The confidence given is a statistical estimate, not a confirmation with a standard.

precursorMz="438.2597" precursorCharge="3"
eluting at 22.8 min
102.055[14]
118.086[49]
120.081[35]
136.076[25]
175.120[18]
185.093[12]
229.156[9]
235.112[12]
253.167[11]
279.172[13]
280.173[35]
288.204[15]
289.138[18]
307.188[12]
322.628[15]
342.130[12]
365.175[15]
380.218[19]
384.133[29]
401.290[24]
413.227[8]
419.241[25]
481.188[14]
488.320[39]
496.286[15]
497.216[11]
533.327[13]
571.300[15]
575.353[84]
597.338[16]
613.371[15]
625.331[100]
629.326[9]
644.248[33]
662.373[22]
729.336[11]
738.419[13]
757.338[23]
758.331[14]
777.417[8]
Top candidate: LRPEEISSIIR
How sure: 99%
PTMs: none
Bonds covered: 7 of 10
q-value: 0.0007
From protein: ATP synthase subunit alpha (atpA, A0A6N7IV09)
Location: 3-13
Cleavage: one end was not made by the enzyme
Annotation:
imm E 102.055
y1 175.120
b2-17 253.167
y5-18(2+) 279.172
y2 288.204
y3 401.290
b7(2+) 413.227
y4 488.320
b4 496.286
y5 575.353
a5 597.338
b5 625.331
b6 738.419

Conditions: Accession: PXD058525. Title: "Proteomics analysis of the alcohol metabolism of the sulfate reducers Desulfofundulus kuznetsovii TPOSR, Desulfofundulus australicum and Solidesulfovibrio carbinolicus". Sample details: organism: Desulfofundulus kuznetsovii; strain: TPOSR; material: cells; genotype: wild type; treatment: electron donor: butanol; dose: 5 mM; medium: sulfate basal medium with cobalt and vitamin B12; time: mid-exponential phase; setting: 55 °C. Digestion protease: trypsin. Note that the data were acquired on Orbitrap Exploris 480 with HCD fragmentation.